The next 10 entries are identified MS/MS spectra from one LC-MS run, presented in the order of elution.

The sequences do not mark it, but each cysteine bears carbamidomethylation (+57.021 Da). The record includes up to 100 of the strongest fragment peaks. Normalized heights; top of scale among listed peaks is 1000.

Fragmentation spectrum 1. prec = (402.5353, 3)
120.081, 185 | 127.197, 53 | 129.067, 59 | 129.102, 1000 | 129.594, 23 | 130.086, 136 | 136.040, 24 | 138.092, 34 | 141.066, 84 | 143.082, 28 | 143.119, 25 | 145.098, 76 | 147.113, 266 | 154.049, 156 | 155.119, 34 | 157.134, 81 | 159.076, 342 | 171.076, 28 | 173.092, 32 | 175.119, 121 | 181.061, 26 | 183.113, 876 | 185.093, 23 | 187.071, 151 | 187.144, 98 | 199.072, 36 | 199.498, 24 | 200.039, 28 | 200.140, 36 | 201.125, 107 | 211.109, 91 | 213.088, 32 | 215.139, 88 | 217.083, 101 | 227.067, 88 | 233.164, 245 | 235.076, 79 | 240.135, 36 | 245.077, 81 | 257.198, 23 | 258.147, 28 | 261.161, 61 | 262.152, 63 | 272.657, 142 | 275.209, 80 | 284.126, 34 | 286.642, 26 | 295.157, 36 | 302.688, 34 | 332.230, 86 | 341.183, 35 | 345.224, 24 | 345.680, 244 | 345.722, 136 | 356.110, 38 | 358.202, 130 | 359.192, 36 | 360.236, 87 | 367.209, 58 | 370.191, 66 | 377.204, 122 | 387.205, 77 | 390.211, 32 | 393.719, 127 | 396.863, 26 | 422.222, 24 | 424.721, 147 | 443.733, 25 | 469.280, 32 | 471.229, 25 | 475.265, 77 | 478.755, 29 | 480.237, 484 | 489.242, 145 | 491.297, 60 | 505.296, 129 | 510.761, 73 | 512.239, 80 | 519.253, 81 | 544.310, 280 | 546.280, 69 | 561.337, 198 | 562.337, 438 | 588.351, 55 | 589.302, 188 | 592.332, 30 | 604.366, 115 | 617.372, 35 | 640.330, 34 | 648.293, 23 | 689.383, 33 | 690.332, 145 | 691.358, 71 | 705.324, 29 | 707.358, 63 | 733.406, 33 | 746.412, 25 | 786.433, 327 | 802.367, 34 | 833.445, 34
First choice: EVEDEVKTEK - high, 98%
Peak labels: 129.102: y1-18, 130.086: y1-17, 147.113: y1, 201.125: a2, 211.109: b2-18, 258.147: y2-18, 302.688: y5^2, 358.202: y6-18^2, 359.192: y3-18, 367.209: y6^2, 377.204: y3, 396.863: p-17^3, 424.721: y7^2, 480.237: y8-18^2, 489.242: y8^2, 505.296: y4, 604.366: y5, 733.406: y6

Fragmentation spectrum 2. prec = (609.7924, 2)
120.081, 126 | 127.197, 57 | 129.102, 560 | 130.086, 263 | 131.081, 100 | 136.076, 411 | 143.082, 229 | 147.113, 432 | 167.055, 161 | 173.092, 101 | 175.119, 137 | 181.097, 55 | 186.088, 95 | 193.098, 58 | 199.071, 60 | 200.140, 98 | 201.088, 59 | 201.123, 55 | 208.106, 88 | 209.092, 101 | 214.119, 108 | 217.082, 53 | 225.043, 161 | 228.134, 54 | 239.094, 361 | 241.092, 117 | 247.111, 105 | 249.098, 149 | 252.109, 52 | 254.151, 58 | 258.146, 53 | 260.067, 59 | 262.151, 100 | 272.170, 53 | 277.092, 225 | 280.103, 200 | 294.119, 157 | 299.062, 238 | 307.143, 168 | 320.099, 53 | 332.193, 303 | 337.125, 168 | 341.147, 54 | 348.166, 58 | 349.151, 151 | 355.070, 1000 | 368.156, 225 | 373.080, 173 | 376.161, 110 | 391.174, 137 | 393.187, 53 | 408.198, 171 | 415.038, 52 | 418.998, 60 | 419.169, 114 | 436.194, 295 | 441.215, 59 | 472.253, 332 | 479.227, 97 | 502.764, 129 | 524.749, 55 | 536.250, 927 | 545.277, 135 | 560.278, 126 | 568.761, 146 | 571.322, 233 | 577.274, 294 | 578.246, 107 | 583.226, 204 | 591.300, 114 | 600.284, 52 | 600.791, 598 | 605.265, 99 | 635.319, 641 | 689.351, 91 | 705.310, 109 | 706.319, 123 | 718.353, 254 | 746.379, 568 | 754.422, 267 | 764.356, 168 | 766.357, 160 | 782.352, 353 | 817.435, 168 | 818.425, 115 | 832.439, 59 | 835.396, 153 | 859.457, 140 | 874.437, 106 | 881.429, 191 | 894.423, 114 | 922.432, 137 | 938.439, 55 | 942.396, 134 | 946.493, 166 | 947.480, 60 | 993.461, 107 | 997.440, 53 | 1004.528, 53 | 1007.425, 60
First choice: QPASAESQLCK - high, 98%
Peak labels: 129.102: y1-18, 130.086: y1-17, 147.113: y1, 208.106: b2-18, 209.092: b2-17, 307.143: y2, 600.791: p-18^2, 635.319: y5, 764.356: y6, 835.396: y7, 894.423: b9-18, 922.432: y8, 993.461: y9

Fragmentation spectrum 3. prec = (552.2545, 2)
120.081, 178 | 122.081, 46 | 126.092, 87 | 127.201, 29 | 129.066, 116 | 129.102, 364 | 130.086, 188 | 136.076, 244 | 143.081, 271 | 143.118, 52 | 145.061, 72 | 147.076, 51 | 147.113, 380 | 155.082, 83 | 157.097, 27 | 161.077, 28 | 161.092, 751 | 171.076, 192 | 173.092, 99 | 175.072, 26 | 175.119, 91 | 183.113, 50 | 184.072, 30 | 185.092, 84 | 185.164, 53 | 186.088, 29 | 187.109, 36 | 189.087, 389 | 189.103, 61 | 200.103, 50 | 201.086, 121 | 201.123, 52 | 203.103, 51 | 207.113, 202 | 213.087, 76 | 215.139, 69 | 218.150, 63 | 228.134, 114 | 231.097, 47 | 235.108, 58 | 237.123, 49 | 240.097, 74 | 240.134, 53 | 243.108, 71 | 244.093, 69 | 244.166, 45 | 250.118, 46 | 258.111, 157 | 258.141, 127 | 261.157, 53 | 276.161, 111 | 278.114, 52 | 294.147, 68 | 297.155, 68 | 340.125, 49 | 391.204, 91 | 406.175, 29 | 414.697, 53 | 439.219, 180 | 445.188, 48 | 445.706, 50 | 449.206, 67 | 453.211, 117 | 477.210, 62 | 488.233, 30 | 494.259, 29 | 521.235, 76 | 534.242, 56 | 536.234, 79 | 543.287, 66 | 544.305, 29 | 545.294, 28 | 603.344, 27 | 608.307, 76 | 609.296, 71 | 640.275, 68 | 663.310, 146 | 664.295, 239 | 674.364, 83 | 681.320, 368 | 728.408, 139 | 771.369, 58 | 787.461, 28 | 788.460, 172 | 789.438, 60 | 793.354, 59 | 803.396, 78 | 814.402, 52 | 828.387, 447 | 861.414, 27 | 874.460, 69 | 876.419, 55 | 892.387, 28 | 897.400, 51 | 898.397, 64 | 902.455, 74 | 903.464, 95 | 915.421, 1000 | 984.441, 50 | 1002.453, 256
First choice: TSSFQNYEK - high, 98%
Peak labels: 120.081: Imm-F, 129.102: y1-18, 130.086: y1-17, 136.076: Imm-Y, 147.076: int SS-28, 147.113: y1, 161.092: a2, 171.076: b2-18, 175.072: int SS, 189.087: b2, 207.113: int SF-28, 235.108: int SF, 243.108: int QN, 250.118: int NY-28, 258.111: b3-18, 278.114: int NY, 406.175: int QNY, 414.697: y6^2, 439.219: y3, 449.206: y7-18^2, 477.210: int SFQN, 536.234: y4-17, 663.310: y5-18, 664.295: y5-17, 681.320: y5, 828.387: y6, 898.397: y7-17, 915.421: y7, 984.441: y8-18, 1002.453: y8

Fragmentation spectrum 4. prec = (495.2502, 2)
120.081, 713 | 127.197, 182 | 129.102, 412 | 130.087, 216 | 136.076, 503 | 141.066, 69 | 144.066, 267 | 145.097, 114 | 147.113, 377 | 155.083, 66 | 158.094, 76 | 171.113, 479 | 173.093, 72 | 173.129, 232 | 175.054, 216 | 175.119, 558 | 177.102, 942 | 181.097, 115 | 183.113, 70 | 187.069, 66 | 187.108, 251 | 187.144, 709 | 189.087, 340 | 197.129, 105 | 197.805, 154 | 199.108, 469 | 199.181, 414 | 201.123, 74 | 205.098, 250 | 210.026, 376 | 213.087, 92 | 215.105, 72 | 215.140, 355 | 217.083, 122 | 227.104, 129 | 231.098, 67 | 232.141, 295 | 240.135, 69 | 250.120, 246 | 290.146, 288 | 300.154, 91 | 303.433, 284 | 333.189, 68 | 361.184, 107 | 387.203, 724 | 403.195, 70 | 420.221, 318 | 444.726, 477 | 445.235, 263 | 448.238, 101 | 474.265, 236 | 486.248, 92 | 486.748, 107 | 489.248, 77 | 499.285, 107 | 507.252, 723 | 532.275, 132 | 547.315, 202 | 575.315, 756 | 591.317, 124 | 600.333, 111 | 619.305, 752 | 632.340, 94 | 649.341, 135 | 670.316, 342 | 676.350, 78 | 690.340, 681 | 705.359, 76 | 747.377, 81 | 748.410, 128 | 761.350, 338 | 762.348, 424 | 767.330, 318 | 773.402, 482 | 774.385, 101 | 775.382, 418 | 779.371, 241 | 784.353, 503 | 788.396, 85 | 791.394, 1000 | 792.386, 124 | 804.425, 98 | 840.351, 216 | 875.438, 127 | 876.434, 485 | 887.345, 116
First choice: TPTASIEDR - fairly high, 95%
Peak labels: 158.094: y1-17, 171.113: a2, 175.119: y1, 181.097: b2-18, 199.108: b2, 290.146: y2, 300.154: b3, 444.726: y8^2, 486.248: p-18^2, 486.748: p-18^2 iso1, 532.275: y4, 619.305: y5, 690.340: y6, 791.394: y7
Likely also present: GFNYSSGTR/2 at m/z 494.73, with 205.098: b2, 333.189: y3, 420.221: y4, 507.252: y5, 670.316: y6

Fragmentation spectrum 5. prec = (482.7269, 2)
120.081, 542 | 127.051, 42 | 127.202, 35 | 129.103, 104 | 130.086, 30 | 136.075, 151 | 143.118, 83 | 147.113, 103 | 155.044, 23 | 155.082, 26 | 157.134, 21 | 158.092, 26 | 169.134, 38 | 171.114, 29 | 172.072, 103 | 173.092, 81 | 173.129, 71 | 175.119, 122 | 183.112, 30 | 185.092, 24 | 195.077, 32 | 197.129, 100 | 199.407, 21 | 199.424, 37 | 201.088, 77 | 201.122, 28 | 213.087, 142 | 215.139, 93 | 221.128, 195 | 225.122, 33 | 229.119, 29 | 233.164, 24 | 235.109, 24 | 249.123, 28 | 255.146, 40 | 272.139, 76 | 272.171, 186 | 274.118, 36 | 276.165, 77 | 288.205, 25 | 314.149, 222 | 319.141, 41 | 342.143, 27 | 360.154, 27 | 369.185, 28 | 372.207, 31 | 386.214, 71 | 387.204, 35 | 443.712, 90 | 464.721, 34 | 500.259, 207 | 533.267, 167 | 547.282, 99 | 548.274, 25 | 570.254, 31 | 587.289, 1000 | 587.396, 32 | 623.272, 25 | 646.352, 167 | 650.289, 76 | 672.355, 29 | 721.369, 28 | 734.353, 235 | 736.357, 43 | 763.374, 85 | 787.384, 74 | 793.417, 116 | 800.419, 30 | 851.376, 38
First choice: [Acetyl]-STFSNNPR - high, 98%
Peak labels: 120.081: Imm-F, 158.092: y1-17, 175.119: y1, 213.087: b2-18, 221.128: int TF-28, 235.109: int FS, 249.123: int TF, 255.146: y2-17, 272.171: y2, 360.154: b3-18, 369.185: y3-17, 386.214: y3, 500.259: y4, 587.289: y5, 734.353: y6

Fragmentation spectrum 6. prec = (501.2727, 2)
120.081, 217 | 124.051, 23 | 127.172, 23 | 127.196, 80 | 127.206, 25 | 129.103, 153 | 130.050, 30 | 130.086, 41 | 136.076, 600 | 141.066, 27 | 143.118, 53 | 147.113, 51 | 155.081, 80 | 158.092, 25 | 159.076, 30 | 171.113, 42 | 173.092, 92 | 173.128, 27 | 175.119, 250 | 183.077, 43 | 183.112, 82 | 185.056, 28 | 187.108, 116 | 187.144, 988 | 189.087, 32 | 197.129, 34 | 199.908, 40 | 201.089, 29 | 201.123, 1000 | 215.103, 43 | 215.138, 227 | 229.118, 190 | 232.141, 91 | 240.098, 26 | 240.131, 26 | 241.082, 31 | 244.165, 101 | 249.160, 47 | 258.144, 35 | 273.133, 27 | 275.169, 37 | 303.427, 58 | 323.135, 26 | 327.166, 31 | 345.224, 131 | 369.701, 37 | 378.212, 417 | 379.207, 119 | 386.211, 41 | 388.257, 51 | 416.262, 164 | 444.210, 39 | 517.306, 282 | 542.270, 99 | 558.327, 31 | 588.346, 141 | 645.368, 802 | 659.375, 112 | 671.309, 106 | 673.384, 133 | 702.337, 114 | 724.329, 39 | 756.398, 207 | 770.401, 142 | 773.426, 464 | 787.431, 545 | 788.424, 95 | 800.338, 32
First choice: DIQGATAAVR - high, 98%
Peak labels: 143.118: int AV-28, 155.081: int AT-18, 158.092: y1-17, 171.113: int AV, 173.092: int AT, 175.119: y1, 201.123: a2, 229.118: b2, 345.224: y3, 378.212: y8-18^2, 416.262: y4, 517.306: y5, 588.346: y6, 645.368: y7, 756.398: y8-17, 773.426: y8

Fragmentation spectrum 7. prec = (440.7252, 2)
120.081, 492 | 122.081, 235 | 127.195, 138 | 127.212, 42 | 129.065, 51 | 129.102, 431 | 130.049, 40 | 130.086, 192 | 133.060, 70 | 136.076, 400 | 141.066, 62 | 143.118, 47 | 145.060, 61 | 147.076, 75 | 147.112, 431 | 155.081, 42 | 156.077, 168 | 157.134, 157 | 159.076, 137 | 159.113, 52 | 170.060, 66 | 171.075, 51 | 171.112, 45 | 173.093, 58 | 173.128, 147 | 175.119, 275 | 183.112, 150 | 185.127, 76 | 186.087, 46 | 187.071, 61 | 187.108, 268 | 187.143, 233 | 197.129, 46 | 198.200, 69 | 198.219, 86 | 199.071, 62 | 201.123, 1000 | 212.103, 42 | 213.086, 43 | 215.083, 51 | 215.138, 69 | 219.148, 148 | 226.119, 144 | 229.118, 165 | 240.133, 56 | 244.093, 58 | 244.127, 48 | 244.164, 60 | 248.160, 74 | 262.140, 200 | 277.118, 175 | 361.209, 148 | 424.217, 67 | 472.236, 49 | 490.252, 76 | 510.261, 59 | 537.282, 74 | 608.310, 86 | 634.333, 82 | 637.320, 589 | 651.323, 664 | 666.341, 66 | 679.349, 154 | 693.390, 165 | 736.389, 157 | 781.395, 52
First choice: GSVFEVDK - fairly high, 95%
Peak labels: 120.081: Imm-F, 129.102: y1-18, 130.086: y1-17, 145.060: b2, 147.112: y1, 226.119: b3-18, 244.127: b3, 262.140: y2, 361.209: y3, 472.236: y4-18, 490.252: y4, 637.320: y5, 736.389: y6

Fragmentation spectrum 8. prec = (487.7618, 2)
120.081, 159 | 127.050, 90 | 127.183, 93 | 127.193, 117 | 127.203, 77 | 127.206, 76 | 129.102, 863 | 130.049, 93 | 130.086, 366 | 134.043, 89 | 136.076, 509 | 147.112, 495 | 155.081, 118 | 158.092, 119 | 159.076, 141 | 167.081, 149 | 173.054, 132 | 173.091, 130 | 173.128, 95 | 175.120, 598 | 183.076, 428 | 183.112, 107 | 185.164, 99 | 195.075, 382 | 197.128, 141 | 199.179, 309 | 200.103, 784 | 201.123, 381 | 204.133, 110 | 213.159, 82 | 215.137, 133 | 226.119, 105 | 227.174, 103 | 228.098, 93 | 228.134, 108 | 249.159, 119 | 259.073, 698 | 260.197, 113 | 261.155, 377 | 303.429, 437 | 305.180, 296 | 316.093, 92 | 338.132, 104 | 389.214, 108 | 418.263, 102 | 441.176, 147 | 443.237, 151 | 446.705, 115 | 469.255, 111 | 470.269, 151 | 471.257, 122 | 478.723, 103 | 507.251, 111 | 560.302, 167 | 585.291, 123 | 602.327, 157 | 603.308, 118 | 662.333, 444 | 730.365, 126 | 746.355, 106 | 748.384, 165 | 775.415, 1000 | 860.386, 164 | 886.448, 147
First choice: AQLDELTGK - fairly high, 95%
Peak labels: 129.102: y1-18, 130.086: y1-17, 147.112: y1, 183.076: b2-17, 200.103: b2, 201.123: y4-17^2, 204.133: y2, 305.180: y3, 418.263: y4, 443.237: y8-18^2, 662.333: y6, 775.415: y7, 886.448: y8-17

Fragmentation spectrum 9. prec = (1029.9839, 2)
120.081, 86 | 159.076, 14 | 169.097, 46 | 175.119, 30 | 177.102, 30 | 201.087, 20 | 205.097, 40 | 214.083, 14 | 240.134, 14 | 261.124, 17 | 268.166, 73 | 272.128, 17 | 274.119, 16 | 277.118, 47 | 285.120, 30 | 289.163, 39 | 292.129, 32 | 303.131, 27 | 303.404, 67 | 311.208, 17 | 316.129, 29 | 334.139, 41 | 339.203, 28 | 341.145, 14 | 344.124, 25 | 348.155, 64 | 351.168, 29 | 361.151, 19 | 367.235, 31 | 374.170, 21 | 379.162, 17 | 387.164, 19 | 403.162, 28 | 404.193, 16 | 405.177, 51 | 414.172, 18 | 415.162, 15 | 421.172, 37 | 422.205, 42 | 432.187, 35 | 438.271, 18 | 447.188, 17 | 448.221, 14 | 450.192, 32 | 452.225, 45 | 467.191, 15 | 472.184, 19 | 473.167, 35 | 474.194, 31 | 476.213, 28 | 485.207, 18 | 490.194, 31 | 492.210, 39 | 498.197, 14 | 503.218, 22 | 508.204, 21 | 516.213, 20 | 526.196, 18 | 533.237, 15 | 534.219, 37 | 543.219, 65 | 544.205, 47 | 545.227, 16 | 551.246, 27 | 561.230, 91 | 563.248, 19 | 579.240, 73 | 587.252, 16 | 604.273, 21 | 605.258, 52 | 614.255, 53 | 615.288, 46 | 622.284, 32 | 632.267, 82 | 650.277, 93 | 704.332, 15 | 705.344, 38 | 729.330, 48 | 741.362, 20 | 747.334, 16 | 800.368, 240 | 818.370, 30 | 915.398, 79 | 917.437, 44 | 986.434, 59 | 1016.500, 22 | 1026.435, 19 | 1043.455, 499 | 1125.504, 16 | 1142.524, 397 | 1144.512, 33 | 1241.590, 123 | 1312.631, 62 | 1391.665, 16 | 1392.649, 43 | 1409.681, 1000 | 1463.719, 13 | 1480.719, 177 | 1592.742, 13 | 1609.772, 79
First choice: ASSGFEAPAVVGADANYYNR - high, 99%
Peak labels: 120.081: Imm-F, 159.076: b2, 169.097: int AP, 175.119: y1, 177.102: int GF-28, 201.087: int EA, 205.097: int GF, 240.134: int APA, 268.166: int PAV, 274.119: int SGF-18, 277.118: int FE, 285.120: b4-18, 289.163: y2, 292.129: int SGF, 303.131: b4, 316.129: int GFE-18, 334.139: int GFE, 339.203: int APAV, 348.155: int FEA, 367.235: int PAVV, 379.162: int SSGF, 405.177: int GFEA, 421.172: int SGFE, 432.187: b5-18, 452.225: y3, 551.246: a6, 561.230: b6-18, 563.248: y10-17^2, 579.240: b6, 615.288: y4, 622.284: a7, 632.267: b7-18, 650.277: b7, 705.344: y13^2, 729.330: y5, 747.334: b8, 800.368: y6, 818.370: b9, 915.398: y7, 917.437: b10, 986.434: y8, 1016.500: b11, 1026.435: y9-17, 1043.455: y9, 1125.504: y10-17, 1142.524: y10, 1241.590: y11, 1312.631: y12, 1391.665: y13-18, 1392.649: y13-17, 1409.681: y13, 1480.719: y14, 1592.742: y15-17, 1609.772: y15

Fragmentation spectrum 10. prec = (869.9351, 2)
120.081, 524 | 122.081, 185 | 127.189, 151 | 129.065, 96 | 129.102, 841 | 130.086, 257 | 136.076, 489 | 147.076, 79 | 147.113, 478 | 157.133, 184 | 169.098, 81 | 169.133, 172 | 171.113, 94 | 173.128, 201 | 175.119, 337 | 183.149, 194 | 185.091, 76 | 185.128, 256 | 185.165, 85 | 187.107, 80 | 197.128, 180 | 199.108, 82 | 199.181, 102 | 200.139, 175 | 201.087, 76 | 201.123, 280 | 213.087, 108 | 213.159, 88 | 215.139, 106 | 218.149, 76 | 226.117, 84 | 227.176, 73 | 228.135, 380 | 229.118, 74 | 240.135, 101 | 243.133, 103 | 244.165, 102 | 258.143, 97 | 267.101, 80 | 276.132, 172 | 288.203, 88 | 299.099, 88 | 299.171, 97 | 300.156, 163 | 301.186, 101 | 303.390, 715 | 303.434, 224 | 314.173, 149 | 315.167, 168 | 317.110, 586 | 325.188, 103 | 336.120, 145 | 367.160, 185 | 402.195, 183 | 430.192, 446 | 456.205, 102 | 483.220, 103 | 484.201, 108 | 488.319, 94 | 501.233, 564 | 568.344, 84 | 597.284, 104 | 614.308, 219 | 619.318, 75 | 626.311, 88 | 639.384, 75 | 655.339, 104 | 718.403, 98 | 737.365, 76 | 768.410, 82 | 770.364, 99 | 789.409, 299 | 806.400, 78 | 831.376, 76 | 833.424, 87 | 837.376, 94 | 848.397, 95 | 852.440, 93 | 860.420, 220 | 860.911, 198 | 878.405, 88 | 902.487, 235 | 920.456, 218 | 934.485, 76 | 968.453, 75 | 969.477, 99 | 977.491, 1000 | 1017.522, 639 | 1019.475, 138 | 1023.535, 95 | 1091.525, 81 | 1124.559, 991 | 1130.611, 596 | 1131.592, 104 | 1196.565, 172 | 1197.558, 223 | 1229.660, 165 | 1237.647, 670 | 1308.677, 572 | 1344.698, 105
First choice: SSGYDVLDLSQNELAK - fairly high, 90%
Peak labels: 129.102: y1-18, 130.086: y1-17, 136.076: Imm-Y, 147.076: a2, 147.113: y1, 200.139: y2-18, 201.123: y2-17, 218.149: y2, 314.173: int ELA, 336.120: int GYD, 789.409: y7, 837.376: b8, 860.911: p-18^2, 902.487: y8, 1017.522: y9, 1019.475: b10-18, 1130.611: y10, 1229.660: y11, 1344.698: y12
Likely also present: DSNLALFGSDTEKNVK/2 at m/z 869.44, with 317.110: b3, 430.192: b4, 488.319: y4, 501.233: b5, 977.491: y9, 1124.559: y10, 1237.647: y11, 1308.677: y12

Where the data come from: Proteins were proteolysed with trypsin. Fragment ions were generated by HCD.